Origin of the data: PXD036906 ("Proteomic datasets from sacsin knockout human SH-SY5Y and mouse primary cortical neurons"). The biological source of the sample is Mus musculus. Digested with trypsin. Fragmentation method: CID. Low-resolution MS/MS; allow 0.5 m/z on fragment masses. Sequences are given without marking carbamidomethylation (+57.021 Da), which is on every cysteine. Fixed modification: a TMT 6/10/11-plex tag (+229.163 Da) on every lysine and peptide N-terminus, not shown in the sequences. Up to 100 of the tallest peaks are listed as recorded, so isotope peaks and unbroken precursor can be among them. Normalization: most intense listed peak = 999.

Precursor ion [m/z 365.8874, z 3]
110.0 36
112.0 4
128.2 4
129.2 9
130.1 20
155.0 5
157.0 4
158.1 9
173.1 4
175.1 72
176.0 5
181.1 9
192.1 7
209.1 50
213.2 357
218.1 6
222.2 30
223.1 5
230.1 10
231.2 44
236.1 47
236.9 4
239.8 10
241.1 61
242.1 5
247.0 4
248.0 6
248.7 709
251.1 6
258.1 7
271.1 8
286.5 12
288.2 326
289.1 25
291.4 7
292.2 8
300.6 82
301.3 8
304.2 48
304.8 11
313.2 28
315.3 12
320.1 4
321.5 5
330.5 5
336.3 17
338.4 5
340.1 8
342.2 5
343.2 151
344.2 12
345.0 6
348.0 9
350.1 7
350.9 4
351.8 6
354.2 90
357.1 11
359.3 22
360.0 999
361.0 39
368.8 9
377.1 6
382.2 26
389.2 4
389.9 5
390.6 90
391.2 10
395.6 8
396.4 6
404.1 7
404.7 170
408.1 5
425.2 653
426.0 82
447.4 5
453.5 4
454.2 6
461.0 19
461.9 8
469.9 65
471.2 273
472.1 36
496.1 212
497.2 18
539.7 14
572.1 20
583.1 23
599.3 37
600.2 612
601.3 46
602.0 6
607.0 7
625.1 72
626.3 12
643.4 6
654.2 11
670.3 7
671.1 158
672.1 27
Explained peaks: 110.0 = Imm-H | 175.1 = y1 | 213.2 = y3^2 | 248.7 = y4^2 | 288.2 = y2 | 300.6 = b3^2 | 313.2 = y5^2 | 343.2 = b1 | 360.0 = precursor-H2O^3 | 404.7 = b5^2 | 425.2 = y3 | 426.0 = y3 13C | 471.2 = b2 | 472.1 = b2 13C | 496.1 = y4 | 497.2 = y4 13C | 600.2 = b3 | 601.3 = b3 13C | 625.1 = y5 | 626.3 = y5 13C | 671.1 = b4 | 672.1 = b4 13C
Top candidate: LQEAHLR
ID confidence: near certain
Alternative assignments: none
PTMs: only the fixed ones
Chemical formula: C45[13C]4H83N14[15N]O13
Theoretical neutral mass: 1094.6399 Da
Error: +0.4 ppm
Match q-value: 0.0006
From protein: Sodium-dependent proline transporter (Slc6a7, Q6PGE7)
Location: 4-10
Residues whose order the peaks leave open: none